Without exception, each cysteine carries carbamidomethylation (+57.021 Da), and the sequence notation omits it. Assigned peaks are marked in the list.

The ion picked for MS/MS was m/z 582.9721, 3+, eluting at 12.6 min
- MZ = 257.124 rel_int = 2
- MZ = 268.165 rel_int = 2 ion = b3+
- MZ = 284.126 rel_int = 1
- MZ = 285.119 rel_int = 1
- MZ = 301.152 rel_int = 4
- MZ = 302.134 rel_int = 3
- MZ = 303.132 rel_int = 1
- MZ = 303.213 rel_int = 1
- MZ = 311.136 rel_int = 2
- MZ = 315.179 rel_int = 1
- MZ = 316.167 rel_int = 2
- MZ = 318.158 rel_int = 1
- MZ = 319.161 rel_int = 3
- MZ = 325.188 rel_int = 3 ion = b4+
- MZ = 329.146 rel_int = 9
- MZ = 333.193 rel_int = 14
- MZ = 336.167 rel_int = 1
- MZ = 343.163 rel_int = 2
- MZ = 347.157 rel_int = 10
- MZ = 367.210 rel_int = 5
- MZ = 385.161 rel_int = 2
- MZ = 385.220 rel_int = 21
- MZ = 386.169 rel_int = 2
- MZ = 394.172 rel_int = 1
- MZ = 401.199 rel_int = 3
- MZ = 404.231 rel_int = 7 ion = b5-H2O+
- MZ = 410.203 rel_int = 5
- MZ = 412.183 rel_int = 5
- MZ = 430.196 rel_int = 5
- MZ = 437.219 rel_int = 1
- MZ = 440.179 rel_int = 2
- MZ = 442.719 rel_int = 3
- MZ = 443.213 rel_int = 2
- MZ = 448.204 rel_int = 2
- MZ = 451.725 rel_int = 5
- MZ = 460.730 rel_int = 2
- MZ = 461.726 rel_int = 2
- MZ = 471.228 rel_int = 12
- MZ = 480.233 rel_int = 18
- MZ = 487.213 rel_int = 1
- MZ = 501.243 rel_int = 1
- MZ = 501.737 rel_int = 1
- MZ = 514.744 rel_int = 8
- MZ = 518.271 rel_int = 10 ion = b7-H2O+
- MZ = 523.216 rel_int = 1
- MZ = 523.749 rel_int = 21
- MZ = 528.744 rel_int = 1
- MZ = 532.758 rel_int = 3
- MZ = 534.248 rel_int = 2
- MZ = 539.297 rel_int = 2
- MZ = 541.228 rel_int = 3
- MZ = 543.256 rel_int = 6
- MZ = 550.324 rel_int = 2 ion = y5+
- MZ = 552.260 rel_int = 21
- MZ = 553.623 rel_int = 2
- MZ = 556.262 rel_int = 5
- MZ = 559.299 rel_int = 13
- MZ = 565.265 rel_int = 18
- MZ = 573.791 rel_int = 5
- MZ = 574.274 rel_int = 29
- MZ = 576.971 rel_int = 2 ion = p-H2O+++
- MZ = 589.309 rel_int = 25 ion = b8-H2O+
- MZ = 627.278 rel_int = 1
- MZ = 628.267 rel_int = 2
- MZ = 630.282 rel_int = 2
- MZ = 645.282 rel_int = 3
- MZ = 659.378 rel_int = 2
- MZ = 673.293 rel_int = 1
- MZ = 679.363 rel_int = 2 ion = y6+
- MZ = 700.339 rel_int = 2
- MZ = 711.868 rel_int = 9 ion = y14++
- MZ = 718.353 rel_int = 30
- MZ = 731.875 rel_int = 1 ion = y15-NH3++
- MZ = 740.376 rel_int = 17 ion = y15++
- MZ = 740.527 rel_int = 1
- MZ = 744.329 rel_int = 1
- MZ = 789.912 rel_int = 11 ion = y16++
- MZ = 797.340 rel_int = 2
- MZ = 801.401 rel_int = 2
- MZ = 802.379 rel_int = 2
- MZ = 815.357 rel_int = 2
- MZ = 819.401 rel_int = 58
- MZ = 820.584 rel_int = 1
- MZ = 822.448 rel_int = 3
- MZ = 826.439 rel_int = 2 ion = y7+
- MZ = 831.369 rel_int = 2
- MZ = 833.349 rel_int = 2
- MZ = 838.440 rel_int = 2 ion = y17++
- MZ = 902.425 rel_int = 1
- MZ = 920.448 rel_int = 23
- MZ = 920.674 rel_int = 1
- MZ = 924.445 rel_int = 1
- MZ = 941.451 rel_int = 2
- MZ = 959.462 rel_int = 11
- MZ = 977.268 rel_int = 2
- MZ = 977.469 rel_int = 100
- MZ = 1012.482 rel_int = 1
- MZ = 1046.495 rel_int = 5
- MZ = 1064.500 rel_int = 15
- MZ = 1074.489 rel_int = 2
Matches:
#1 APVGPGGAKDAFETSSKK (prob. 90%)
Elemental formula: C76H123N21O26 | Mass error: -0.2 ppm | Matched intensity: 14% | Bonds covered: 7 of 17 | Protein's organism: Myxococcus xanthus | Stretches of unproven order: P5-A11, T14-K18

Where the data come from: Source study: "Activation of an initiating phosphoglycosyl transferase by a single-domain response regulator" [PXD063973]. The sample originates from Myxococcus xanthus DK 1622. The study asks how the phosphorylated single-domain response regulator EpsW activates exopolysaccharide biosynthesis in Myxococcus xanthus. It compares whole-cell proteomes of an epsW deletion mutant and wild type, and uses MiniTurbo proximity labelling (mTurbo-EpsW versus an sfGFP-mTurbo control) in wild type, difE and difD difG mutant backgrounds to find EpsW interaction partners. Digestion of the proteins employed trypsin. Acquisition: HCD on Orbitrap Exploris 480.